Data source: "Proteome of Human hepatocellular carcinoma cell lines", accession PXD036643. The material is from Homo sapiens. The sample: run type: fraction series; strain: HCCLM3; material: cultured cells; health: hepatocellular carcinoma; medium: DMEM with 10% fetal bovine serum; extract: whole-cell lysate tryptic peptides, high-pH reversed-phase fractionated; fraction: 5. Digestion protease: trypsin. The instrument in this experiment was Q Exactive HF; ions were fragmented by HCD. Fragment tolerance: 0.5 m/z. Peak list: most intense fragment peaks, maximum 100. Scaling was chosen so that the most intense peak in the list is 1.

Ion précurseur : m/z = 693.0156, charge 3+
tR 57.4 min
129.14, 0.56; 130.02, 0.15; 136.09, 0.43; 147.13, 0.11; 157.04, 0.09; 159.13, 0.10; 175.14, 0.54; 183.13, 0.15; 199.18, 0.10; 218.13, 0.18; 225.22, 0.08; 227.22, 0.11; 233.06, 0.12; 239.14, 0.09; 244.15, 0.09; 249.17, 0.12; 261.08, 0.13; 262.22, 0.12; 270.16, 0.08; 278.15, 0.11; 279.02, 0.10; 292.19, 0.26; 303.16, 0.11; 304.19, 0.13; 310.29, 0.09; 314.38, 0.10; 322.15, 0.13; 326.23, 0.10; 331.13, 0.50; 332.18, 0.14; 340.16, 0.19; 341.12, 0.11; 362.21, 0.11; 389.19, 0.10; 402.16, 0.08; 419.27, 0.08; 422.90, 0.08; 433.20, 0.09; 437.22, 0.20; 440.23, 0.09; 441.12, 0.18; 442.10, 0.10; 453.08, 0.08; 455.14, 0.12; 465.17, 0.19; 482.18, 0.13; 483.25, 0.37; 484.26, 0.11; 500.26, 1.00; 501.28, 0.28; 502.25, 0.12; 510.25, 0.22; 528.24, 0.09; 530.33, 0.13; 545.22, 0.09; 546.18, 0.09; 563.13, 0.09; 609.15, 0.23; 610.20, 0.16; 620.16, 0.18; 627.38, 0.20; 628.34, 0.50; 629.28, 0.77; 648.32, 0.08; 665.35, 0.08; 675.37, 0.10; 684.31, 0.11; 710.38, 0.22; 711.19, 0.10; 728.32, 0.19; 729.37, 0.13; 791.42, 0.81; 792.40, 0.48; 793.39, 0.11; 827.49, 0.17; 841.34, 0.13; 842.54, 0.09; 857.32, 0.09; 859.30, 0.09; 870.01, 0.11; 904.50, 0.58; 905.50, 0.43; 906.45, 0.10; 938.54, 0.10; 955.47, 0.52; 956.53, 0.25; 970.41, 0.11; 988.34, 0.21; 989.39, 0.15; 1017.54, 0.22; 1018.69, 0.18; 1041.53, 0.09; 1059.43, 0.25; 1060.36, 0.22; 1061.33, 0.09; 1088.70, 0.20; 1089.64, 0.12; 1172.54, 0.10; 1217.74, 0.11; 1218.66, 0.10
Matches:
1) DSHTSVTMEALLYKPIDR isolated at M+1 (confidence 85%)
Mods: none
Molecular formula: C90H146N24O30S
Calculated monoisotopic mass: 2075.0357 Da
Protein match: Active breakpoint cluster region-related protein (ABR, Q12979)
Residues: 225-242
Measured neutral mass: 2076.025 Da (M+1 peak)
Residues the ladder does not order: D1-H3, V6-T7, P15-D17
Annotated peaks: 136.09 (imm. Y); 157.04 (y1-H2O); 175.14 (y1); 340.16 (b3); 441.12 (b4); 500.26 (y4); 501.28 (y4+i); 528.24 (b5); 530.33 (b10^2); 628.34 (y5); 728.32 (b7); 791.42 (y6); 792.40 (y6+i); 841.34 (b8-H2O); 859.30 (b8); 904.50 (y7); 905.50 (y7+i); 970.41 (b9-H2O); 988.34 (b9); 989.39 (b9+i); 1017.54 (y8); 1018.69 (y8+i); 1059.43 (b10); 1088.70 (y9); 1089.64 (y9+i); 1172.54 (b11); 1217.74 (y10); 1218.66 (y10+i)